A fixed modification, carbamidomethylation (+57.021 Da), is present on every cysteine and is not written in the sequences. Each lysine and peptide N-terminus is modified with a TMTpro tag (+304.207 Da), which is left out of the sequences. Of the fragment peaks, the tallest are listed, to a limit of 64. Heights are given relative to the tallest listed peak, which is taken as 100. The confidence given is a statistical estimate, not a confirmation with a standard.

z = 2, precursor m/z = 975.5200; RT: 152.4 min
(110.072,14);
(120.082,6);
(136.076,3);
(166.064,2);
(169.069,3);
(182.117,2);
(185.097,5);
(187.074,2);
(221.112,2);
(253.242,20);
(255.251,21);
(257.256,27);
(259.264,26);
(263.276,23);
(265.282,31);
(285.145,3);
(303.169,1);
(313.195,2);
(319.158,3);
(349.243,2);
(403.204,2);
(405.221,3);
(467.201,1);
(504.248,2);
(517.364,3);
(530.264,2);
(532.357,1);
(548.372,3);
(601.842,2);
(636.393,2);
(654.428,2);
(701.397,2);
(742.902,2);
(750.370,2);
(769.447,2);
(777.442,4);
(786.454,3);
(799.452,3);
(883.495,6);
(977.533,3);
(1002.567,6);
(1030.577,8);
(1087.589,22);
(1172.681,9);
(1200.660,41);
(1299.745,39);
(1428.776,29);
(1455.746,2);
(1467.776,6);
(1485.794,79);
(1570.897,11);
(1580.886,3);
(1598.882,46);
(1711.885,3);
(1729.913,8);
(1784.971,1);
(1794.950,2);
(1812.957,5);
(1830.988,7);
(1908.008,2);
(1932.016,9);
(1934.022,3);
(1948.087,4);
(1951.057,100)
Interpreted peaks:
- y2, 221.112
- y7, 750.370
- b2, 517.364
- b3, 654.428
- b4, 769.447
- b5, 883.495
- b6, 1030.577
- b7, 1087.589
- b8, 1200.660
- b9, 1299.745
- b10, 1428.776
- b11, 1485.794
- b12, 1598.882
- b13, 1729.913
- b14, 1830.988
- y5-H2O, 504.248
- b11-H2O, 1467.776
- b12-H2O, 1580.886
- b13-H2O, 1711.885
- b14-H2O, 1812.957
- a6, 1002.567
- a12, 1570.897
- immonium H, 110.072
- immonium F, 120.082
Best candidate: VIHDNFGIVEGLMTT
Est. probability: 99%
Mods: only the fixed ones | Calculated monoisotopic mass: 1949.0253 Da | Precursor mass error: +0.1 ppm | Intensity explained: 50% | Backbone bonds with an ion: 13 of 14 | Neutral mass: 1949.025 Da | Order not shown by the fragments: V1-I2

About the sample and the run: In terms of species, the sample is from Cricetulus griseus. Recorded for this sample: run type: fraction series; strain: CHO-K1 GS; material: cells; extract: tryptic peptides, high pH reversed-phase fraction; fraction: fraction 3. The digesting enzyme was trypsin. Which instrument? timsTOF Pro.